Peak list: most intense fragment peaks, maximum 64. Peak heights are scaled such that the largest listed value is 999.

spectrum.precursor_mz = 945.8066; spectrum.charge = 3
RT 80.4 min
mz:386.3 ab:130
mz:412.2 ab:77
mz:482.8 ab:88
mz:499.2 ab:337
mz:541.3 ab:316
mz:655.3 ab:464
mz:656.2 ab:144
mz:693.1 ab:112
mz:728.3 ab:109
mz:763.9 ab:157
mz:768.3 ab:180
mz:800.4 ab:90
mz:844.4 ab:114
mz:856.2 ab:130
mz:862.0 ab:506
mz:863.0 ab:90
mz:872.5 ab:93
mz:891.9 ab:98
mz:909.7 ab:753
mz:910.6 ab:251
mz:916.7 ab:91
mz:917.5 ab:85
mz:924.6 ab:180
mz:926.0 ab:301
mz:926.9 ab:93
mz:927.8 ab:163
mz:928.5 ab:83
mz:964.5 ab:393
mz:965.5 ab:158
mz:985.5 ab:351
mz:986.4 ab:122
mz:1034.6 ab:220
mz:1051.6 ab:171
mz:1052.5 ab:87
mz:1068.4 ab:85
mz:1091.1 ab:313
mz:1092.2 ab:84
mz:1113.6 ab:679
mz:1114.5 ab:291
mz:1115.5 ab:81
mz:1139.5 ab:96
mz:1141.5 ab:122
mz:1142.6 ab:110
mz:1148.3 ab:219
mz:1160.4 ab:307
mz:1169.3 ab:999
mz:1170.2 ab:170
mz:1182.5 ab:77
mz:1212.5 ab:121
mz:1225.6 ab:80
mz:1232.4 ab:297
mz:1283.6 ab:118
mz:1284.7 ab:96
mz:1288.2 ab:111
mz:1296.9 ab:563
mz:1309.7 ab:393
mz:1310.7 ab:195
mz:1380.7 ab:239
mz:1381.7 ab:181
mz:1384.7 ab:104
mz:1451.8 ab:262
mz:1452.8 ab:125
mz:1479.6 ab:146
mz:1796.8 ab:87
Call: WQALPM[Oxidation]LEQPVAAGEM[Oxidation]SPVINPAEPK
Match probability: 0.99
Modified residues: oxidation on M6 and oxidation on M16; Elemental formula: C126H199N31O39S2; Precursor mass error: -0.1 ppm; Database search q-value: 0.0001; Protein match: Bifunctional protein PutA (putA, P09546)
Annotated peaks:
386.3  b3
482.8  y9^2
499.2  b4
541.3  y5
655.3  y6
656.2  y6 iso1
693.1  y13^2
728.3  y14^2
763.9  y15^2
768.3  y7
862.0  y17^2
926.0  y18^2
964.5  y9
965.5  y9 iso1
1034.6  b19^2 or y10-NH3
1051.6  y10
1052.5  y10 iso1
1091.1  b20^2
1113.6  b9
1114.5  b9 iso1
1148.3  b21^2
1169.3  y22^2
1182.5  a10
1225.6  y23^2
1232.4  b23^2
1296.9  b24^2
1309.7  b11
1310.7  b11 iso1
1380.7  b12
1381.7  b12 iso1
1384.7  y13
1451.8  b13
1452.8  b13 iso1

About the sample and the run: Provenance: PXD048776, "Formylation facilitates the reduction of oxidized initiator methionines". The biological source of the sample is Escherichia coli. Sample details: method: C18 nanoLC, Orbitrap Fusion Lumos, positive mode, DDA CID. The proteins were cleaved with trypsin. For these spectra the fragmentation method was CID. Low-resolution MS/MS; allow 0.5 m/z on fragment masses.